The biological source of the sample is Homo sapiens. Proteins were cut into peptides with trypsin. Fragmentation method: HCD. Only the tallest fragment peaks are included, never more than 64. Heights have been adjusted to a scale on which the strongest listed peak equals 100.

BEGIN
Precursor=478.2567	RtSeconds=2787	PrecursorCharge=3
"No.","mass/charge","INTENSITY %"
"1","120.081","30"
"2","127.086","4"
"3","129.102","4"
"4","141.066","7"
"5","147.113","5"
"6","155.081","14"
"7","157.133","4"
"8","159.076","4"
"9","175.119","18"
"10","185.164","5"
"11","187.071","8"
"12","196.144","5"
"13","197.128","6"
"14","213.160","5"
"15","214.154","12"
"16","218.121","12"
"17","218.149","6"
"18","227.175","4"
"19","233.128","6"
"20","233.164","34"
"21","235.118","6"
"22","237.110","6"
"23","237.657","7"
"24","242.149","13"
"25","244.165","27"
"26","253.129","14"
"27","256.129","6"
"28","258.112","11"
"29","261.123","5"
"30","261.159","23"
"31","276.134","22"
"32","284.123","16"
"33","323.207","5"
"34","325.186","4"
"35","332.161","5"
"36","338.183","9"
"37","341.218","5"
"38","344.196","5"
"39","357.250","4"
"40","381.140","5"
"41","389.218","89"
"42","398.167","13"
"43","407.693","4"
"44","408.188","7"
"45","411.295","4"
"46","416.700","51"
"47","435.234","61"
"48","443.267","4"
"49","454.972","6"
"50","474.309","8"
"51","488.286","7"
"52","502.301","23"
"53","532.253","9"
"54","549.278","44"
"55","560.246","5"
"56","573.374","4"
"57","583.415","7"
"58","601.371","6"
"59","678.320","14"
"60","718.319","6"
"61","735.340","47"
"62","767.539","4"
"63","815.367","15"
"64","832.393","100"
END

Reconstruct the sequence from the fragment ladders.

A neutral mass of 1431.748 Da follows from the precursor at m/z 478.2567 with charge 3+.

Here is the y series, read from the C-terminus and starting from water plus a proton (19.018):
y1 175.119: +156.101 = R
y2 338.183: +163.064 = Y
y3 435.234: +97.051 = P
y4 549.278: +114.044 = N
y5 678.320: +129.042 = E
y6 735.340: +57.020 = G
y7 832.393: +97.053 = P
Intact peptide (MH+) less the final y ion: 600.36 = residues left unassigned

b ions in order from the N-terminus, measured from a proton (1.007):
b2 261.159: +260.152 = a gap that fits F + L/I (order open)
b3 389.218: +128.059 = Q
b4 502.301: +113.083 = L/I
b5 601.371: +99.070 = V

Combined: {260.152}QLVPGENPYR. These steps give only the mass of each gap. Read L as L or I.

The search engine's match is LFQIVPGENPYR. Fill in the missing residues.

260.152: LF, 260.152 by calculation
The whole peptide comes to 1431.751 Da, against 1431.748 measured.

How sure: high, 99%
Peak annotations: immonium F 120.081, internal-PG-CO 127.086, internal-PG 155.081, internal-GE-CO 159.076, y1 175.119, internal-IV-CO 185.164, internal-GE 187.071, internal-VP 197.128, internal-IV 213.160, internal-QI-CO 214.154, y3^2 218.121, internal-PY-CO 233.128, a2 233.164, internal-QI 242.149, internal-PY 261.123, b2 261.159, internal-FQ 276.134, internal-PGE 284.123, y2 338.183, internal-QIV 341.218, b3 389.218, internal-PGEN 398.167, y7-H2O^2 407.693, y7-NH3^2 408.188, y7^2 416.700, y3 435.234, a4 474.309, internal-FQIV 488.286, b4 502.301, y4-NH3 532.253, y4 549.278, a5 573.374, b5 601.371, y5 678.320, y6-NH3 718.319, y6 735.340, y7-NH3 815.367, y7 832.393